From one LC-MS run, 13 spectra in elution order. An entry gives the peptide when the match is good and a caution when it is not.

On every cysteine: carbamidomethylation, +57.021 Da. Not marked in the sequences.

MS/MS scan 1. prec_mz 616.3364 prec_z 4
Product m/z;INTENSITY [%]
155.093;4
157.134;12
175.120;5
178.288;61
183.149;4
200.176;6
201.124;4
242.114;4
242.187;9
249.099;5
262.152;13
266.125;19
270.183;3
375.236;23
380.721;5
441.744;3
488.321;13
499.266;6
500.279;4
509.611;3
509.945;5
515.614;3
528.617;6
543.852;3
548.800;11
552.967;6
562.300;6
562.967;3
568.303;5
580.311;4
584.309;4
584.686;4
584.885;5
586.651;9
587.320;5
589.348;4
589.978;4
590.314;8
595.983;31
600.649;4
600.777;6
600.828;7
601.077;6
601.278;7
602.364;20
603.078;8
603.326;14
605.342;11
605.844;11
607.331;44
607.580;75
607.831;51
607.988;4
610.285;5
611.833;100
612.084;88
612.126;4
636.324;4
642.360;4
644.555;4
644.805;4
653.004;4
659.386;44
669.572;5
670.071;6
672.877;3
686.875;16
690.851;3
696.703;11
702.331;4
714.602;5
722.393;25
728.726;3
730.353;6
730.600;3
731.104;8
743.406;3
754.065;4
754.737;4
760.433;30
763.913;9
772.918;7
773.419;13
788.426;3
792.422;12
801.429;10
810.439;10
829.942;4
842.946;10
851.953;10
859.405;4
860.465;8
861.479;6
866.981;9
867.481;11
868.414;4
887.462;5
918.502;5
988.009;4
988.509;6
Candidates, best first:
#1 HQPLLE[Methyl]QHVLYATGTTGNLISR | high, 85%
Calculated monoisotopic mass: 2461.3078 Da
Peak annotations: 175.120 is y1, 201.124 is internal IS, 249.099 is b2-NH3, 262.152 is y2, 266.125 is b2, 375.236 is y3, 380.721 is y7^2, 488.321 is y4, 499.266 is b8^2, 515.614 is b13^3, 548.800 is b9^2, 568.303 is b15^3, 589.348 is b5, 602.364 is y5, 605.342 is b10^2, 605.844 is b10^2 isotope, 611.833 is prec-H2O^4, 612.084 is prec-NH3^4, 642.360 is y6-NH3, 659.386 is y6, 686.875 is b11^2, 696.703 is b19^3, 722.393 is b12^2, 743.406 is y7-NH3, 760.433 is y7, 763.913 is b13-H2O^2, 772.918 is b13^2, 773.419 is b13^2 isotope, 792.422 is b14-H2O^2, 801.429 is b14^2, 842.946 is b15-H2O^2, 851.953 is b15^2, 860.465 is b7, 861.479 is y8, 918.502 is y9, 988.009 is b18^2, 988.509 is b18^2 isotope

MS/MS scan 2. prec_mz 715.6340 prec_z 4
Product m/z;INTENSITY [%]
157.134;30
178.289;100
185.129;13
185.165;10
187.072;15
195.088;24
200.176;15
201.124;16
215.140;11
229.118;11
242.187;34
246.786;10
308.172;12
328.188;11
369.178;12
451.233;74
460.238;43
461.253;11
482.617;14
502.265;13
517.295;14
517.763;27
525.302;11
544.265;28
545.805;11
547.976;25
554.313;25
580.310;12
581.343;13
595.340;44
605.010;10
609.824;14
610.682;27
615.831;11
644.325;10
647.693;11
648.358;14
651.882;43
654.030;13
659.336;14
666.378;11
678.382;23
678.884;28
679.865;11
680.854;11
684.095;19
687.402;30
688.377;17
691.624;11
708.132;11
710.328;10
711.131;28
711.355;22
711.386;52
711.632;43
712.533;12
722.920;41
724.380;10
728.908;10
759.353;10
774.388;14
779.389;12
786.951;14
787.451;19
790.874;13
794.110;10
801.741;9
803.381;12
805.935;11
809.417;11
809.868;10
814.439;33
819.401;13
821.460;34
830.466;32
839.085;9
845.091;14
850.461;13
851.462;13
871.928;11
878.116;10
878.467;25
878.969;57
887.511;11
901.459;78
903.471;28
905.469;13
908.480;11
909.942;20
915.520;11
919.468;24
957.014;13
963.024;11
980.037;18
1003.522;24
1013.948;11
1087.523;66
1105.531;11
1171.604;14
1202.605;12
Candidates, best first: unknown

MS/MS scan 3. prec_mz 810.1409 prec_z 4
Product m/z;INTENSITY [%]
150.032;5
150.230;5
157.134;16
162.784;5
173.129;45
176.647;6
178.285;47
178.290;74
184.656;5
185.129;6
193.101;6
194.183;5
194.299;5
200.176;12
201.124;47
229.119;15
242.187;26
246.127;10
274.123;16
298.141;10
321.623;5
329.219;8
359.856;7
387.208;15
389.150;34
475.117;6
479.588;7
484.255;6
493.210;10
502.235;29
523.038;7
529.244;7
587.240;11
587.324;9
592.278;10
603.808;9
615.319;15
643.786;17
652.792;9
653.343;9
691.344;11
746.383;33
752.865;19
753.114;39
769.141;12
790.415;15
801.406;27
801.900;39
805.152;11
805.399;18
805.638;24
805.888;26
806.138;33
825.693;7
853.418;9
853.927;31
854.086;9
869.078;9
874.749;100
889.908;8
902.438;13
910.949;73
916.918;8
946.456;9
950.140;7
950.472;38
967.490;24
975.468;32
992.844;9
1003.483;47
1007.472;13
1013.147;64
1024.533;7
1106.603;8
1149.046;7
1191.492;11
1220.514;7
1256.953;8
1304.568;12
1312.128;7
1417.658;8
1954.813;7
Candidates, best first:
#1 DICLIPASAHGTNPASAHM[Oxidation]AGMQVVVVACDK via the M+1 peak | moderate, 75%
#2 DICLIPASAHGTN[Deamidated]PASAHM[Oxidation]AGMQVVVVACDK | very low, 5%
Peak annotations, taking the likeliest candidate: 201.124 is a2, 229.119 is b2, 387.208 is internal ICL, 389.150 is b3, 493.210 is y4, 502.235 is b4, 587.324 is a5, 592.278 is y5, 615.319 is b5, 691.344 is y6, 752.865 is y29^4, 753.114 is y29^4 isotope, 790.415 is y7, 805.638 is prec-NH3^4, 805.888 is prec-NH3^4 isotope, 806.138 is prec-NH3^4 2nd isotope, 874.749 is y26^3, 950.140 is y28^3, 950.472 is y28^3 isotope, 1003.483 is y29^3, 1007.472 is b20-H2O^2

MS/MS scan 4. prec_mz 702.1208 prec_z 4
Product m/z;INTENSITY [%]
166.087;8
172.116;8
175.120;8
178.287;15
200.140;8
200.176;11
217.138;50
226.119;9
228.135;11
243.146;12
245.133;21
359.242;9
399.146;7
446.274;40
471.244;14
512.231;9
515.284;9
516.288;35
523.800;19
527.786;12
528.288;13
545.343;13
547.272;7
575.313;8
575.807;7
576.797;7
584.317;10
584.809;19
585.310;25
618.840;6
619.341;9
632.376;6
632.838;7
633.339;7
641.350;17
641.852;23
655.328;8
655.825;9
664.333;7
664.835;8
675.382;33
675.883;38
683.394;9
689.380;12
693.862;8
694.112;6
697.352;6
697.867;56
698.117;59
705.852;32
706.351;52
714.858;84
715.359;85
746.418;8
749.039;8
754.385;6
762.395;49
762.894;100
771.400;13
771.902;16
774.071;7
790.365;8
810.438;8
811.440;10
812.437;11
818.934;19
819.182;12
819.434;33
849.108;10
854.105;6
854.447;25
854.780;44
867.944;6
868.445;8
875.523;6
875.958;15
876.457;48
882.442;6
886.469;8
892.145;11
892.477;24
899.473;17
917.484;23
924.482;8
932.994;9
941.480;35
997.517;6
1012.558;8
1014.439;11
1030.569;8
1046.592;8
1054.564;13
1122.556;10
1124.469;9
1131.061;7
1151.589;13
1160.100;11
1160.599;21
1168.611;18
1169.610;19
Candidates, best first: not identified

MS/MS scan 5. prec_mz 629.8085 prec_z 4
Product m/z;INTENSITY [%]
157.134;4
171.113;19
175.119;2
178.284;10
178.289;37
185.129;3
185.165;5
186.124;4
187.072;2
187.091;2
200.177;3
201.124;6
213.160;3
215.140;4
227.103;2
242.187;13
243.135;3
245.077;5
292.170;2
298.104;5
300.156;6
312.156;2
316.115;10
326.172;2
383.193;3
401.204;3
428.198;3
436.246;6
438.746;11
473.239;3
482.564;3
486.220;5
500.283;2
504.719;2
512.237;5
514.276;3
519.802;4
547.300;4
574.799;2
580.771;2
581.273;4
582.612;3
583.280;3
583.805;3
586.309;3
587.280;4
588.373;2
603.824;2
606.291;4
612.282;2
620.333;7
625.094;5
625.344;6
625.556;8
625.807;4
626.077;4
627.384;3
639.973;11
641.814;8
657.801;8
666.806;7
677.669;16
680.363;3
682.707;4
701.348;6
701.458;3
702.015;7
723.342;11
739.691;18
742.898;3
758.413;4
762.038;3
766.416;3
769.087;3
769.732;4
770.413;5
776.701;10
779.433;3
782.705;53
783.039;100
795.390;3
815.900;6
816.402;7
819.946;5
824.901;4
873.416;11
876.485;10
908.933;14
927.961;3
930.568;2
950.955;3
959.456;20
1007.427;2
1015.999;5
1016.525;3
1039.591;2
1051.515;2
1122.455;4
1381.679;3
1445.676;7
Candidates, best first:
#1 GIEDALTADGKPLLDVW[Dioxidation]M[Oxidation]SHGDK | very low, 35%
Peak annotations: 171.113 is b2, 298.104 is internal EDA-H2O, 300.156 is b3, 316.115 is internal EDA, 401.204 is internal DALT, 482.564 is y12^3, 486.220 is b5, 582.612 is y15^3, 587.280 is y21^4, 606.291 is y16^3, 625.556 is prec-NH3^4, 625.807 is prec-NH3^4 isotope, 639.973 is y17^3, 677.669 is y18^3, 701.348 is y19^3, 723.342 is y12^2, 739.691 is y20^3, 782.705 is y21^3, 783.039 is y21^3 isotope, 815.900 is y14^2, 816.402 is y14^2 isotope, 873.416 is y15^2, 908.933 is y16^2, 959.456 is y17^2, 1007.427 is y8, 1015.999 is y18^2, 1051.515 is y19^2, 1122.455 is y9, 1381.679 is y12-CH4SO, 1445.676 is y12

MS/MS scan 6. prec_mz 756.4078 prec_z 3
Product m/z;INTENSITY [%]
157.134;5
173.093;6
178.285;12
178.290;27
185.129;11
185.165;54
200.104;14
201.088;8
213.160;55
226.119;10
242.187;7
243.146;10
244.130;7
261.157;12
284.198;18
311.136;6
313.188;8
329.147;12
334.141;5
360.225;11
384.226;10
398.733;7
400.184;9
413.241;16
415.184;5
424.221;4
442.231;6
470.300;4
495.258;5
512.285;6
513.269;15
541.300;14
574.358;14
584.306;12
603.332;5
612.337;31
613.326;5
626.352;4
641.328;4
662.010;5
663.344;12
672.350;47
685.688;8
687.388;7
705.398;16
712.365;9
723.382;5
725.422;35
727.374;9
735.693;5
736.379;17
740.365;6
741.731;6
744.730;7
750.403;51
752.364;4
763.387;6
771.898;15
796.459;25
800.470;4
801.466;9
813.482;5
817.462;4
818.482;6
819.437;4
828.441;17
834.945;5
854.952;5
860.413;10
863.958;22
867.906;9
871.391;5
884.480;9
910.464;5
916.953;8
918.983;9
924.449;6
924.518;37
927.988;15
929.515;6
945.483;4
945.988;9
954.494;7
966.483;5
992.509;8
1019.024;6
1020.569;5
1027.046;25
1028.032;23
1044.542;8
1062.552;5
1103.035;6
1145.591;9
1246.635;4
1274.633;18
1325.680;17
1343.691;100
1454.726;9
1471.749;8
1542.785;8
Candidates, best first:
#1 VLAEQALAQPTT[Dehydrated]DELMTLVNK | low, 60%
#2 VLAEQALAQPT[Dehydrated]TDELMTLVNK | very low, 15%
#3 VLAEQALAQPTTDE[Dehydrated]LMTLVNK | very low, 5%
#4 VLAEQALAQPTTD[Dehydrated]ELMTLVNK | very low, 5%
These differ only in where the modification sits.
Peak annotations, taking the likeliest candidate: 157.134 is internal LA-CO, 173.093 is internal AE-CO, 185.129 is internal LA, 185.165 is a2, 200.104 is internal QA, 201.088 is internal AE, 213.160 is b2, 226.119 is internal QP, 243.146 is y2-H2O, 244.130 is y2-NH3, 261.157 is y2, 284.198 is b3, 311.136 is internal AEQ-H2O, 313.188 is internal QAL, 329.147 is internal AEQ, 360.225 is y3, 384.226 is internal QALA, 400.184 is internal AEQA, 413.241 is b4, 442.231 is internal LAEQ, 541.300 is b5, 574.358 is y5, 612.337 is b6, 662.010 is y18^3, 663.344 is y12-H2O^2, 672.350 is y12^2, 685.688 is y19^3, 687.388 is y6-H2O, 705.398 is y6, 723.382 is y20^3, 725.422 is b7, 727.374 is y13-H2O^2, 736.379 is y13^2, 750.403 is prec-H2O^3, 763.387 is y14-NH3^2, 771.898 is y14^2, 796.459 is b8, 800.470 is y7-H2O, 818.482 is y7, 819.437 is y15-H2O^2, 828.441 is y15^2, 854.952 is y16-H2O^2, 863.958 is y16^2, 918.983 is y17-H2O^2, 924.518 is b9, 927.988 is y17^2, 929.515 is y8-H2O, 992.509 is y18^2, 1019.024 is y19-H2O^2, 1028.032 is y19^2, 1044.542 is y9-H2O, 1062.552 is y9, 1145.591 is y10, 1246.635 is y11, 1325.680 is y12-H2O, 1343.691 is y12, 1454.726 is y13-NH3, 1471.749 is y13, 1542.785 is y14

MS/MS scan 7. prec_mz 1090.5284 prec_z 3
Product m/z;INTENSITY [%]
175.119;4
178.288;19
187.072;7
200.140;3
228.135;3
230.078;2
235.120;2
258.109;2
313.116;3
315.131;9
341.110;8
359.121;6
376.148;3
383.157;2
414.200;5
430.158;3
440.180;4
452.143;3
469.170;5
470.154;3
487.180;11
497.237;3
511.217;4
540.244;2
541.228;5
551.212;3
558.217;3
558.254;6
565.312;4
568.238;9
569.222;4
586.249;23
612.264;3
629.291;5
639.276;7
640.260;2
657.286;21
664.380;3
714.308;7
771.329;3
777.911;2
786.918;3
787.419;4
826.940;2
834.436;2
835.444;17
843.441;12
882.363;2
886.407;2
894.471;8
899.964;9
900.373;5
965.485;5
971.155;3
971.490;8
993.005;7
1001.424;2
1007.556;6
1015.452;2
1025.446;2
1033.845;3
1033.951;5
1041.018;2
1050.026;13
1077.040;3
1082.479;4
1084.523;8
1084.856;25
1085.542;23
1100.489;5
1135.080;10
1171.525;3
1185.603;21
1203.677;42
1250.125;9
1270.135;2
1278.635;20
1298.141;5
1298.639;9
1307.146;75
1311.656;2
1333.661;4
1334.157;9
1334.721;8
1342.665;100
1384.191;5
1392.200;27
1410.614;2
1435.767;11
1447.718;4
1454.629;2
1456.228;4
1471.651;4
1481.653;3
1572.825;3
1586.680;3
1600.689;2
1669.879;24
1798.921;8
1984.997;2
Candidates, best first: none found

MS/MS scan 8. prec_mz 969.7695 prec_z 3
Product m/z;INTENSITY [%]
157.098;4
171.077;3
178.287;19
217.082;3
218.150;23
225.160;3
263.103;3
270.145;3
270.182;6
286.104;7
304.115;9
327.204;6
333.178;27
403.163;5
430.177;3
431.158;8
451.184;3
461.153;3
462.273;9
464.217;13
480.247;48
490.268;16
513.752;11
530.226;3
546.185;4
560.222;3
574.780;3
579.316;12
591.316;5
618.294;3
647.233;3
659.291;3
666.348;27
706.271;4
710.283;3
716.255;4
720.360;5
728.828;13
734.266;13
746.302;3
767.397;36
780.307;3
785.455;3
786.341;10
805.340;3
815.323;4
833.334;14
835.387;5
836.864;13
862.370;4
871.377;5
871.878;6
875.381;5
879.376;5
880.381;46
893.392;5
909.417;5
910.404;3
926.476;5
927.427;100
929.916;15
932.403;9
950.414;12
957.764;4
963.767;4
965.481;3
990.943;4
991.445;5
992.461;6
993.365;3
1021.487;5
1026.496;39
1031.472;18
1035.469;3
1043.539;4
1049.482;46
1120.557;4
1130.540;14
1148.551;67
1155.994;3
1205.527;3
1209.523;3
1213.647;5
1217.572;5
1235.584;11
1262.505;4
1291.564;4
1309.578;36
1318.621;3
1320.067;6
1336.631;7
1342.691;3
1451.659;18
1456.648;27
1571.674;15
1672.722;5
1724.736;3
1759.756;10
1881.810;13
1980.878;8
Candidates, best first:
#1 GVLGYTEDDVVSTDFN[Ammonia-loss]GEVCTSVFDAK | moderate, 70%
Peak annotations: 157.098 is b2, 217.082 is internal TD, 218.150 is y2, 263.103 is internal DF, 270.182 is b3, 286.104 is internal STD-H2O, 304.115 is internal STD, 327.204 is b4, 333.178 is y3, 431.158 is internal FN[Ammonia-loss]GE, 451.184 is internal GYTE, 461.153 is internal TEDD, 462.273 is a5, 464.217 is y8^2, 480.247 is y4, 490.268 is b5, 513.752 is y9^2, 579.316 is y5, 591.316 is b6, 666.348 is y6, 720.360 is b7, 728.828 is y13^2, 767.397 is y7, 786.341 is y14^2, 835.387 is b8, 836.864 is y15^2, 871.377 is y16-H2O^2, 871.878 is y16-H2O^2 isotope, 880.381 is y16^2, 909.417 is y8-H2O, 910.404 is y8-NH3, 927.427 is y8, 929.916 is y17^2, 932.403 is b9-H2O, 950.414 is b9, 963.767 is prec-H2O^3, 1021.487 is a10, 1026.496 is y9, 1031.472 is b10-H2O, 1049.482 is b10, 1120.557 is a11, 1130.540 is b11-H2O, 1148.551 is b11, 1209.523 is y22^2, 1217.572 is b12-H2O, 1235.584 is b12, 1291.564 is y12-H2O, 1309.578 is y12, 1318.621 is b13-H2O, 1336.631 is b13, 1451.659 is b14, 1456.648 is y13, 1571.674 is y14, 1672.722 is y15, 1759.756 is y16, 1881.810 is b18, 1980.878 is b19

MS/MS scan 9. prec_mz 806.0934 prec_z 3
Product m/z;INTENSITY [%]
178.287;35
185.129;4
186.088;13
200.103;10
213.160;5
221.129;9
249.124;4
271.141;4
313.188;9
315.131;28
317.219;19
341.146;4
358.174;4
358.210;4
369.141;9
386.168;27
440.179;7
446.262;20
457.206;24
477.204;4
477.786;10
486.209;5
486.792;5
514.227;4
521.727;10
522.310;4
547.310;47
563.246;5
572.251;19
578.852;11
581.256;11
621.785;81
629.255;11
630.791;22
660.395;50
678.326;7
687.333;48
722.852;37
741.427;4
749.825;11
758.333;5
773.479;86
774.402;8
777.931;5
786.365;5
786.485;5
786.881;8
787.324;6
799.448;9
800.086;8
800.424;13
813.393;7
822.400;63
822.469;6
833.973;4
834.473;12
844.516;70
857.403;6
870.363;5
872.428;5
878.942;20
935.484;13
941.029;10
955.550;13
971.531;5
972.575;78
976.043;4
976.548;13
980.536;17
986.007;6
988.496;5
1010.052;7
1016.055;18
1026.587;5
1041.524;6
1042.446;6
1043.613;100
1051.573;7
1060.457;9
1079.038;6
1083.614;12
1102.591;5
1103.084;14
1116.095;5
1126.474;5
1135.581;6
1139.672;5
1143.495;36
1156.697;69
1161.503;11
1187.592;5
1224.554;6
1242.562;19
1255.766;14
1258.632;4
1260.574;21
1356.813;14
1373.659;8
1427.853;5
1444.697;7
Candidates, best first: no peptide assigned

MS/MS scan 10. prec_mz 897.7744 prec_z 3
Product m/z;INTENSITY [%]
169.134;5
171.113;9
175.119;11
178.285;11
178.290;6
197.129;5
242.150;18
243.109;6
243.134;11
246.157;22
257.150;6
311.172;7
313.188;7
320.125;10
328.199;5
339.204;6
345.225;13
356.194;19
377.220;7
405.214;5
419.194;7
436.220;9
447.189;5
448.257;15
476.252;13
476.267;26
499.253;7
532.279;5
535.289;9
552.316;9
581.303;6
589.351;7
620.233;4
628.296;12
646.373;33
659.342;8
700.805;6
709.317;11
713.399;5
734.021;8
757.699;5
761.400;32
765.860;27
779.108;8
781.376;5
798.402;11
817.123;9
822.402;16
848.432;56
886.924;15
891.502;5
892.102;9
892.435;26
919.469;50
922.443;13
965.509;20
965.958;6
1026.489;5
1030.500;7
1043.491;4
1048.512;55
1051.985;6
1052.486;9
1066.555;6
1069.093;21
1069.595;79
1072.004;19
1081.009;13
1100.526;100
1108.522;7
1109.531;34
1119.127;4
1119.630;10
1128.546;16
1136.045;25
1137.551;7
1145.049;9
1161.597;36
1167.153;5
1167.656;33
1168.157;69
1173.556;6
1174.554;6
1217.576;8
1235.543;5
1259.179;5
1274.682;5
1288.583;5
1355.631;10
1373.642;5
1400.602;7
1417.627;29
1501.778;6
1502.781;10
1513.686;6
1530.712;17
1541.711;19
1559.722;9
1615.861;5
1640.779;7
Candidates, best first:
#1 IE[Methyl]NQEGLNNFDEILEASDGIMVAR | moderate, 80%
#2 IENQE[Methyl]GLNNFDEILEASDGIMVAR | very low, 5%
These differ only in where the modification sits.
Peak annotations, taking the likeliest candidate: 175.119 is y1, 246.157 is y2, 257.150 is b2, 328.199 is y3-NH3, 345.225 is y3, 476.267 is y4, 499.253 is b4, 581.303 is y11^2, 589.351 is y5, 628.296 is b5, 646.373 is y6, 761.400 is y7, 781.376 is b7-NH3, 798.402 is b7, 848.432 is y8, 892.102 is prec-NH3^3, 892.435 is prec-NH3^3 isotope, 919.469 is y9, 1026.489 is b9, 1030.500 is y10-H2O, 1048.512 is y10, 1161.597 is y11, 1173.556 is b10, 1174.554 is b10 isotope, 1274.682 is y12, 1288.583 is b11, 1400.602 is b12-NH3, 1417.627 is b12, 1513.686 is b13-NH3, 1530.712 is b13

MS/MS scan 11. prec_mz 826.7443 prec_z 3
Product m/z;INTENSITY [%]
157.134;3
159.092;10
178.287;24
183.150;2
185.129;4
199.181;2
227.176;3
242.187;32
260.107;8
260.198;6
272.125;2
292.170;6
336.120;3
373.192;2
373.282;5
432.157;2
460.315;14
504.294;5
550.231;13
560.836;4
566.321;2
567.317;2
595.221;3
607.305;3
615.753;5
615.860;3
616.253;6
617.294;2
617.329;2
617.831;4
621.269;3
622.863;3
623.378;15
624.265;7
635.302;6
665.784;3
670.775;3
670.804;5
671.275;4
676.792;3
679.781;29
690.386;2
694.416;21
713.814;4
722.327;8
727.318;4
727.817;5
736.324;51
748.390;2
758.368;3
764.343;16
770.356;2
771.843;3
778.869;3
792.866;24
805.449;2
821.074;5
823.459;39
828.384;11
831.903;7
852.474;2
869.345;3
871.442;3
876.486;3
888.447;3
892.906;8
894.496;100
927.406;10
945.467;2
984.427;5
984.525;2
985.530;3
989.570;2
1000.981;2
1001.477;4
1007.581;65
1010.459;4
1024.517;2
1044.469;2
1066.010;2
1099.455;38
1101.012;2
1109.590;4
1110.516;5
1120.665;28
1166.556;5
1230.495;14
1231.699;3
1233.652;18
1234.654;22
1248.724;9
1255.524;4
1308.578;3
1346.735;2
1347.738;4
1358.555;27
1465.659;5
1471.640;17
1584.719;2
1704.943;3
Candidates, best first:
#1 MVHN[Ammonia-loss]GIEYGDMQLIAEAYSLLK | moderate, 70%
Peak annotations: 157.134 is internal IA-CO, 185.129 is internal IA, 199.181 is internal LI-CO, 227.176 is internal LI, 242.187 is y2-H2O, 260.107 is internal MQ, 260.198 is y2, 272.125 is internal AEA, 336.120 is internal YGD, 373.192 is internal MQL, 373.282 is y3, 432.157 is internal GDMQ, 460.315 is y4, 504.294 is y9^2, 550.231 is b10^2, 560.836 is y10^2, 607.305 is a6, 615.753 is b11^2, 615.860 is y11-H2O^2, 616.253 is b11^2 isotope, 617.294 is b6-H2O, 623.378 is y5, 635.302 is b6, 670.775 is b12-H2O^2, 671.275 is b12-H2O^2 isotope, 679.781 is b12^2, 690.386 is y12^2, 694.416 is y6, 727.318 is b13-H2O^2, 727.817 is b13-NH3^2, 736.324 is b13^2, 764.343 is b7, 792.866 is b14^2, 805.449 is y7-H2O, 821.074 is prec-NH3^3, 823.459 is y7, 828.384 is b15^2, 876.486 is y8-H2O, 892.906 is b16^2, 894.496 is y8, 927.406 is b8, 984.427 is b9, 989.570 is y9-H2O, 1007.581 is y9, 1044.469 is b19-H2O^2, 1099.455 is b10, 1101.012 is b20-H2O^2, 1120.665 is y10, 1166.556 is b21^2, 1230.495 is b11, 1231.699 is y11-NH3, 1248.724 is y11, 1358.555 is b12, 1471.640 is b13, 1584.719 is b14

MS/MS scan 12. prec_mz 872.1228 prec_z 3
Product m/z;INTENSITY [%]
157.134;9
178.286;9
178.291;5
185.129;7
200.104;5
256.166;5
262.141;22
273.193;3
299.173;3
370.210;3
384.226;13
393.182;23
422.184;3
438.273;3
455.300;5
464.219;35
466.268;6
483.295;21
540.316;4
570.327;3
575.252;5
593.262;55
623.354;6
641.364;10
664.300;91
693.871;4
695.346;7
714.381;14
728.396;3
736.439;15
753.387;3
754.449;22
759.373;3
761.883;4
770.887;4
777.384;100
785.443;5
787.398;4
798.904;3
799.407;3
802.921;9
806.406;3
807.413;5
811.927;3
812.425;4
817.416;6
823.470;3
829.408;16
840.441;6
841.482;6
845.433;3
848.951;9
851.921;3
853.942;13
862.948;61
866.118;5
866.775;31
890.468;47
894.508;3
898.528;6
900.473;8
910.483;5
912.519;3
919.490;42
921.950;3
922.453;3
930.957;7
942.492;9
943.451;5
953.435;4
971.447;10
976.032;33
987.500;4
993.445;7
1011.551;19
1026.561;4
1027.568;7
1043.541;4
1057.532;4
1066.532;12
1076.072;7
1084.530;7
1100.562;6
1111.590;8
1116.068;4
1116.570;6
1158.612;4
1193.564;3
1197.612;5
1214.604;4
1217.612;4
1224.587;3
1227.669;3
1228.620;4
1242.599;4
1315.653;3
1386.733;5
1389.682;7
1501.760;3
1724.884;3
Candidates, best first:
#1 AIAQVGTISANSDET[Dehydrated]VGKLIAEAMDK | very low, 35%
#2 AIAQVGTISANSDE[Dehydrated]TVGKLIAEAMDK | very low, 35%
These differ only in where the modification sits.
Peak annotations, taking the likeliest candidate: 157.134 is a2, 185.129 is b2, 200.104 is internal AQ, 256.166 is b3, 262.141 is y2, 299.173 is internal AQV, 384.226 is b4, 393.182 is y3, 455.300 is a5, 464.219 is y4, 466.268 is b5-NH3, 483.295 is b5, 540.316 is b6, 575.252 is y5-H2O, 593.262 is y5, 623.354 is b7-H2O, 641.364 is b7, 664.300 is y6, 693.871 is y13^2, 736.439 is b8-H2O, 754.449 is b8, 759.373 is y7-H2O, 777.384 is y7, 823.470 is b9-H2O, 841.482 is b9, 851.921 is y16^2, 853.942 is b18-H2O^2, 862.948 is b18^2, 866.118 is prec-H2O^3, 890.468 is y8, 894.508 is b10-H2O, 910.483 is b19-H2O^2, 912.519 is b10, 919.490 is b19^2, 921.950 is y18-H2O^2, 922.453 is y18-NH3^2, 930.957 is y18^2, 976.032 is b20^2, 987.500 is y19^2, 1011.551 is b21^2, 1026.561 is b11, 1057.532 is y21-H2O^2, 1066.532 is y21^2, 1076.072 is b22^2, 1111.590 is b23^2, 1116.068 is y22^2, 1116.570 is y22^2 isotope, 1228.620 is b13, 1386.733 is y13, 1501.760 is y14, 1724.884 is b18

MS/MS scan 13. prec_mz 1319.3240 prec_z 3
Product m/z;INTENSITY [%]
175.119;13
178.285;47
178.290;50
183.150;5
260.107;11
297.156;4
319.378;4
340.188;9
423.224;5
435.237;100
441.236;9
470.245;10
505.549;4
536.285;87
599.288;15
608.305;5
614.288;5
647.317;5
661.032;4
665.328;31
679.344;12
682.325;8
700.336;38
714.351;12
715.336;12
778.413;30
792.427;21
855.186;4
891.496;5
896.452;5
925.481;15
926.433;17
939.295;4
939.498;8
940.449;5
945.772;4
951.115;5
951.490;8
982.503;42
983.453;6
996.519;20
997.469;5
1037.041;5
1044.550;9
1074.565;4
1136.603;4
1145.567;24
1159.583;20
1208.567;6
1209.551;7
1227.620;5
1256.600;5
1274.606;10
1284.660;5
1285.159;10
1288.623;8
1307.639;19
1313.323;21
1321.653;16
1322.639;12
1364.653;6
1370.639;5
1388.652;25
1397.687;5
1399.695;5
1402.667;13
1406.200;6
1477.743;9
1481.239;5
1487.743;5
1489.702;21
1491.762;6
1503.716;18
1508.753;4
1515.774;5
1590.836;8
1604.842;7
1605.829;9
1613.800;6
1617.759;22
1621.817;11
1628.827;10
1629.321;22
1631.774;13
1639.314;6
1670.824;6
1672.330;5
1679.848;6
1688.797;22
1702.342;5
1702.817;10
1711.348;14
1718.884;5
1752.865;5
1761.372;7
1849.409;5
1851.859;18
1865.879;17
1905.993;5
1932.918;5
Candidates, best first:
#1 VCPIETPE[Methyl]GPNIGLINSLSVYAQTNEYGFLETPYR | moderate, 80%
Peak annotations: 175.119 is y1, 260.107 is b2, 340.188 is internal PIE, 435.237 is y3, 441.236 is internal PIET, 470.245 is b4, 536.285 is y4, 599.288 is b5, 647.317 is y5-H2O, 665.328 is y5, 682.325 is b6-H2O, 700.336 is b6, 778.413 is y6, 925.481 is y7, 926.433 is y15^2, 940.449 is b8, 982.503 is y8, 997.469 is b9, 1145.567 is y9, 1208.567 is b11, 1256.600 is y10-H2O, 1274.606 is y10, 1313.323 is prec-H2O^3, 1321.653 is b12, 1370.639 is y11-H2O, 1388.652 is y11, 1489.702 is y12, 1491.762 is b14, 1508.753 is y27^2, 1604.842 is b15, 1617.759 is y13, 1628.827 is y29^2, 1629.321 is y29^2 isotope, 1670.824 is y30-NH3^2, 1688.797 is y14, 1718.884 is b16, 1851.859 is y15, 1932.918 is y16-H2O

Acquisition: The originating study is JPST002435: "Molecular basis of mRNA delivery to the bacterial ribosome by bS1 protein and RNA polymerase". Material from Escherichia coli was analysed. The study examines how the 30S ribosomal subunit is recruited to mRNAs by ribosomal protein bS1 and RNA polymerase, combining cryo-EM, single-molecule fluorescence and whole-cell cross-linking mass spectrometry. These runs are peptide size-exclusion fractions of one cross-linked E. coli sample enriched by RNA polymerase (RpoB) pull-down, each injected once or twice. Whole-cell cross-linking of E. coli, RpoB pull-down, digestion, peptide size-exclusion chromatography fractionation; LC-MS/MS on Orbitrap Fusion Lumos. Sample conditions: fraction: peptide SEC fraction 7. Protease: trypsin. Instrument: Orbitrap Fusion Lumos (fragmentation by HCD).